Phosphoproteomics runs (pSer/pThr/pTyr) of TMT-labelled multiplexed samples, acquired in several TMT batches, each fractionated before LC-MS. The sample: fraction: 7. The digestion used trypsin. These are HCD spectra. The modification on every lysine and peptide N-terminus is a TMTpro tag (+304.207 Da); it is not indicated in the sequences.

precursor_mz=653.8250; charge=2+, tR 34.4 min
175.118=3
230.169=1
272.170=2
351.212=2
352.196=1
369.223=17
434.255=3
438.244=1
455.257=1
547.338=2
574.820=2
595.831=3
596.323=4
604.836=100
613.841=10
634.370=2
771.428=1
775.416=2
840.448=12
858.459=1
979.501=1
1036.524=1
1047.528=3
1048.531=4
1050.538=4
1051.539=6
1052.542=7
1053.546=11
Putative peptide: ELSHS(+79.97)PPR, probability 0.99
Error: -3.7 ppm
Explained intensity: 71%
Order taken from the database: none
Interpreted peaks: 175.118 -> y1 +R, 272.170 -> y2 +P, 369.223 -> y3 +P, 434.255 -> b1 +E, 547.338 -> b2 +L, 634.370 -> b3 +S, 771.428 -> b4 +H, 351.212 -> y3-H2O, 352.196 -> y3-NH3, 438.244 -> y4-H3PO4, 775.416 -> y7-H3PO4, 840.448 -> b5-H3PO4, 604.836 -> parent-H3PO4++